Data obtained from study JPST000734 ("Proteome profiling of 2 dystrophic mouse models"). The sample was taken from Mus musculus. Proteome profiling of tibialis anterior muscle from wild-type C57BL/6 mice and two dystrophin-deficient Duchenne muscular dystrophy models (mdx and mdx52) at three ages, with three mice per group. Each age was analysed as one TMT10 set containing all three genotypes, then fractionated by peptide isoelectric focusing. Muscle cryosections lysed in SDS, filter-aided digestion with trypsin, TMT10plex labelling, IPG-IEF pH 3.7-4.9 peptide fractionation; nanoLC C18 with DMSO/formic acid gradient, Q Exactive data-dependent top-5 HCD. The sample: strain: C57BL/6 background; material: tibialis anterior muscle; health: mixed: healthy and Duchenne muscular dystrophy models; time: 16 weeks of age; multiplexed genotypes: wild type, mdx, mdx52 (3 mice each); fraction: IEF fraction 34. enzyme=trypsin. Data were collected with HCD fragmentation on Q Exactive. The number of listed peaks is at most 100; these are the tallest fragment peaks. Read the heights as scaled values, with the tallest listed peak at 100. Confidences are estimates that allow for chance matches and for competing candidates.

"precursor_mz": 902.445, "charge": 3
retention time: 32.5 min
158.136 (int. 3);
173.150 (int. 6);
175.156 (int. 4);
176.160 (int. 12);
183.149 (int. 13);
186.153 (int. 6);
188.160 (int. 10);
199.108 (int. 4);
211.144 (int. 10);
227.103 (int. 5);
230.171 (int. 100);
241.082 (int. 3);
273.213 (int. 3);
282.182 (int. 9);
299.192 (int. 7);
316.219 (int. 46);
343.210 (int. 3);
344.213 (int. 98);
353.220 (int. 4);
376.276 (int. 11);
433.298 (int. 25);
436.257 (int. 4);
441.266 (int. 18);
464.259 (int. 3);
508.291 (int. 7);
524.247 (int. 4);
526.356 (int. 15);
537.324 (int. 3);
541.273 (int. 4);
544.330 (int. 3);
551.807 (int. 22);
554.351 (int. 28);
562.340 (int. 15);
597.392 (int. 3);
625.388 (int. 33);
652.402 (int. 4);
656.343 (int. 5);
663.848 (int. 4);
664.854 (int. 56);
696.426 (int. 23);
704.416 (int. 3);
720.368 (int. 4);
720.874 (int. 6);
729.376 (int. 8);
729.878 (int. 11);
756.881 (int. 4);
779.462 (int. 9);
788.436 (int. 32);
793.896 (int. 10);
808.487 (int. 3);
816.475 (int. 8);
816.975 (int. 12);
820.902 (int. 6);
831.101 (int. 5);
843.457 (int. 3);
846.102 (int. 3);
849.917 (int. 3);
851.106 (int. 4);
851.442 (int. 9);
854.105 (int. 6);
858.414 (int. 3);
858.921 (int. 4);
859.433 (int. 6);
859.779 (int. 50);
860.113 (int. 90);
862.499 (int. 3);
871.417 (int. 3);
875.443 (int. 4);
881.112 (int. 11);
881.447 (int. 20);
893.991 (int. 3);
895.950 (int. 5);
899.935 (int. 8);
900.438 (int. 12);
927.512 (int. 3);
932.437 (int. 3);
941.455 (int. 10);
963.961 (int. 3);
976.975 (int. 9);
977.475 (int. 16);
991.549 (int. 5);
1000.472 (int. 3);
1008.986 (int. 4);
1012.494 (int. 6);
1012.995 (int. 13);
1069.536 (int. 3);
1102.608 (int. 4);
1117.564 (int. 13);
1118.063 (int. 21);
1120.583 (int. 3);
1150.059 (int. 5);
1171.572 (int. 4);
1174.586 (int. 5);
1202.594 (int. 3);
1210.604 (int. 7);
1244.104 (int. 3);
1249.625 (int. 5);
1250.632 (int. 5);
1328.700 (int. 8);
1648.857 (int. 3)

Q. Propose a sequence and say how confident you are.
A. [TMT6plex]-NPLAAM[Oxidation]M[Oxidation]EEEPESARPEEGK[TMT6plex]
ID confidence: secure

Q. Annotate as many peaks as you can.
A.
- 230.171: intact tag
- 344.213: b1
- 664.854: y10++
- 316.219: a1
- 625.388: b4
- 788.436: y5
- 554.351: b3
- 433.298: y2
- 696.426: b5
- 551.807: y8++
- 881.447: p-CH4SO+++ iso1
- 441.266: b2
- 562.340: y3
- 526.356: a3
- 183.149: PL-CO internal
- 729.878: y11++ iso1
- 376.276: y1
- 881.112: p-CH4SO+++
- 793.896: y12++
- 211.144: PL internal
- 779.462: b6-CH4SO
- 282.182: PLA internal
- 1328.700: y10
- 729.376: y11++
- 508.291: y7++
- 720.874: y11-H2O++ iso1
- 227.103: EP internal
- 656.343: y10-NH3++
- 353.220: PLAA internal
- 858.921: y13++ iso1
- 541.273: PESAR internal
- 1102.608: y8
- 720.368: y11-H2O++
- 199.108: EP-CO internal
- 858.414: y13++
- 544.330: y3-H2O
- 927.512: y6-NH3
- 597.392: a4
- 843.457: b6
- 537.324: b3-NH3
- 464.259: y6-NH3++

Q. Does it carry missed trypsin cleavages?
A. Zero.

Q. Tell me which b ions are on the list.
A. b1, b2, b3, b4, b5 and b6.

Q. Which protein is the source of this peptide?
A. SH3 and cysteine-rich domain-containing protein 3 (Stac3, Q8BZ71), residues 196 to 215.

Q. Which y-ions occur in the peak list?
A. y1, y2, y3, y5, y7, y8, y10, y11, y12 and y13.